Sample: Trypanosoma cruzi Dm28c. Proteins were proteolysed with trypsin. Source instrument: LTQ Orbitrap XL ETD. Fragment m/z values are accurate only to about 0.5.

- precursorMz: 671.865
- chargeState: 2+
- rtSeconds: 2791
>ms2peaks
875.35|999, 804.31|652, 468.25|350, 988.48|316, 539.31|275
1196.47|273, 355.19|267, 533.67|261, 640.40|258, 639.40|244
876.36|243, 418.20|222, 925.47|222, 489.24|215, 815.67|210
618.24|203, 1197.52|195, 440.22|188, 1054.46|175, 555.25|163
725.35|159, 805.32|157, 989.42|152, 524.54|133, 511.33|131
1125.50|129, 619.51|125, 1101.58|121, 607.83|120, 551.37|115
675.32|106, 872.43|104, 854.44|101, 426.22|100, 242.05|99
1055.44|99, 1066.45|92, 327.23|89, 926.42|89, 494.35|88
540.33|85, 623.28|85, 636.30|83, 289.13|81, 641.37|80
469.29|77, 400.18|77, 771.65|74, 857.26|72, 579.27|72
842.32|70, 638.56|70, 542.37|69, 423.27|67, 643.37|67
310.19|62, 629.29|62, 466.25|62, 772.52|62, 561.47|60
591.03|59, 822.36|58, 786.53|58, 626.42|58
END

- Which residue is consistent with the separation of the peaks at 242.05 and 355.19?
  The observed gap, 113.14, agrees with the residue mass of leucine or isoleucine (L/I), 113.08.

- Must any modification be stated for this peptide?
  None to report.

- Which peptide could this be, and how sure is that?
  GAILLAEGEAEAAK - 99%

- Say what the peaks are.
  {"b3": 242.05, "y3": 289.13, "a4": 327.23, "b4": 355.19, "y4-H2O": 400.18, "y4": 418.20, "a5": 440.22, "b5": 468.25, "b5 isotope": 469.29, "y5": 489.24, "a6": 511.33, "b6": 539.31, "b6 isotope": 540.33, "y11-H2O^2+": 542.37, "y11^2+": 551.37, "y12^2+": 607.83, "y6": 618.24, "y13^2+": 643.37, "y7": 675.32, "b8": 725.35, "y8": 804.31, "y8 isotope": 805.32, "b9": 854.44, "y9-H2O": 857.26, "y9": 875.35, "y9 isotope": 876.36, "b10": 925.47, "b10 isotope": 926.42, "y10": 988.48, "y10 isotope": 989.42, "b11": 1054.46, "b11 isotope": 1055.44, "y11": 1101.58, "b12": 1125.50, "b13": 1196.47, "b13 isotope": 1197.52}